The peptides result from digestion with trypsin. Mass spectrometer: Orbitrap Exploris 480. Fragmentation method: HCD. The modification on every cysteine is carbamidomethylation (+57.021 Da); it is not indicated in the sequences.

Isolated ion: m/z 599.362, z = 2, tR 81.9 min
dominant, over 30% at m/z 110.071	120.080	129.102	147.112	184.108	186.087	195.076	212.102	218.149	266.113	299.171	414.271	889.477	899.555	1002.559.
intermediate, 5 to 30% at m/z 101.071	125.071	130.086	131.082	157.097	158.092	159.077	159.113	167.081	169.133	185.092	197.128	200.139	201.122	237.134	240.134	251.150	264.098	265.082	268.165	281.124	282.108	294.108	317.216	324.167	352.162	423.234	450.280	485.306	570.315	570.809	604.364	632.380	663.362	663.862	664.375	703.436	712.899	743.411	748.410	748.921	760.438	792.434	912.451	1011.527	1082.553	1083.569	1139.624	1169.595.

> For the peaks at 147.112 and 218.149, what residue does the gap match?
That is a gap of 71.037, so it matches alanine (A) (residue mass 71.037).

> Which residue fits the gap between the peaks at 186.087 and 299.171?
The gap amounts to 113.084; the matching residue is leucine or isoleucine (L/I) at residue mass 113.084.

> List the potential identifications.
* NALPVVTSVVAK, 99%

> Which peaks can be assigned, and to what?
129.102 is y1-H2O+, 130.086 is y1-NH3+, 147.112 is y1+, 158.092 is a2+, 186.087 is b2+, 200.139 is y2-H2O+, 201.122 is y2-NH3+, 218.149 is y2+, 299.171 is b3+, 317.216 is y3+, 450.280 is y9++, 485.306 is y5-H2O+, 604.364 is y6+, 703.436 is y7+, 899.555 is y9+
Likely also present: NPSAVSVHLEQFAPVAK (3+, m/z 598.66): 212.102 is b2+, 414.271 is y4+, 760.438 is y7+, 889.477 is y8+, 1002.559 is y9+, 1139.624 is y10+